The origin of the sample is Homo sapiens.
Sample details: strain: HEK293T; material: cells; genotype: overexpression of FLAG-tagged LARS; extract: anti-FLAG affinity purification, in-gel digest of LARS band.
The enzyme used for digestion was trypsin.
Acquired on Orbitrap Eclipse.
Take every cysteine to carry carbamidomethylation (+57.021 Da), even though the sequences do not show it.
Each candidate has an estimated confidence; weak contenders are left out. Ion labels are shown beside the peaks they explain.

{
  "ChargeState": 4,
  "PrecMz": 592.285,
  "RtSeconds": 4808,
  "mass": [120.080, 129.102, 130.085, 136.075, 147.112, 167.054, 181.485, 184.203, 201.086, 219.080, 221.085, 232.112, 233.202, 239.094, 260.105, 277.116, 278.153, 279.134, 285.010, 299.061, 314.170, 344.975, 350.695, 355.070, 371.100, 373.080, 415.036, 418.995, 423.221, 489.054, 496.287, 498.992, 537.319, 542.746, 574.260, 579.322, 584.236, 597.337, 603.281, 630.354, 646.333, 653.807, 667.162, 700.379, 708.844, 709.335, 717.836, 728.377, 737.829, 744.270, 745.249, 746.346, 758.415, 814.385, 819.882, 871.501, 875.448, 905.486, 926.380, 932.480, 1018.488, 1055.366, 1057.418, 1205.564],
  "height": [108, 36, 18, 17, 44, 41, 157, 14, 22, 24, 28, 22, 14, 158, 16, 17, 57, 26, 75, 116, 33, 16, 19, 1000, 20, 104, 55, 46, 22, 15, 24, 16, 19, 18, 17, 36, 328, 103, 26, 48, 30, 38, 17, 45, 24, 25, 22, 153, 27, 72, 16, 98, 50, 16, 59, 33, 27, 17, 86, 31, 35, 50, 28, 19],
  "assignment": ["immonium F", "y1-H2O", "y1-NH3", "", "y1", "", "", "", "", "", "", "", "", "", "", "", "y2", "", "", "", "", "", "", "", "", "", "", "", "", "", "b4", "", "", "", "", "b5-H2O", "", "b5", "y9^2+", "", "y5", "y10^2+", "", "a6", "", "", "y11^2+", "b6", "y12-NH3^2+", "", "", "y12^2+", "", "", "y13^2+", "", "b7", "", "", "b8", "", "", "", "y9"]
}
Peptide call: LRPETMFGQTNCWVRPDMK
How sure: 99%
Could also be: none
PTMs: only the fixed ones
Calculated monoisotopic mass: 2365.1130 Da
Share of listed intensity explained: 25%
Bonds covered: 10 of 18
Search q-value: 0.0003
Protein: Leucine--tRNA ligase, cytoplasmic (LARS1, Q9P2J5)
Position in protein: 294-312
Protein's organism: Homo sapiens
Measured neutral mass: 2365.111 Da
Order not fixed by the main ion series: L1-E4, N11-V14, R15-D17